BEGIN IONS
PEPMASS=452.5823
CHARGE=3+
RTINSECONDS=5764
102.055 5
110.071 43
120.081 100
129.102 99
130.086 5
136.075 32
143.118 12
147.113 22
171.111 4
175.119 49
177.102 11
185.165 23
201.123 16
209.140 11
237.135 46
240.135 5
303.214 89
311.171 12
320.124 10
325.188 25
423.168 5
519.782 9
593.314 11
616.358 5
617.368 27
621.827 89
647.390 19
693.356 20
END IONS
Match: LGFDYIKTDKR
Match confidence: near certain
Elemental formula: C62H98N16O18
Theoretical neutral mass: 1354.7245 Da
Intensity explained: 50%
Bond coverage: 5 of 10
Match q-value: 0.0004
Observed mass: 1354.725 Da
Fragment annotation:
120.081	imm(F)
136.075	imm(Y)
143.118	a2
171.111	b2
175.119	y1
303.214	y2
320.124	int GFD
519.782	y8²⁺
593.314	y9²⁺
621.827	y10²⁺

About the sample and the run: Sampled organism(s): Pseudomonas putida KT2440. Sample details: strain: PaW85 (KT2440 isogenic); material: whole cells; genotype: truA deletion; medium: M9 glucose + casamino acids; time: mid-log phase. The proteins had been digested by trypsin. MS instrument: LTQ Orbitrap XL.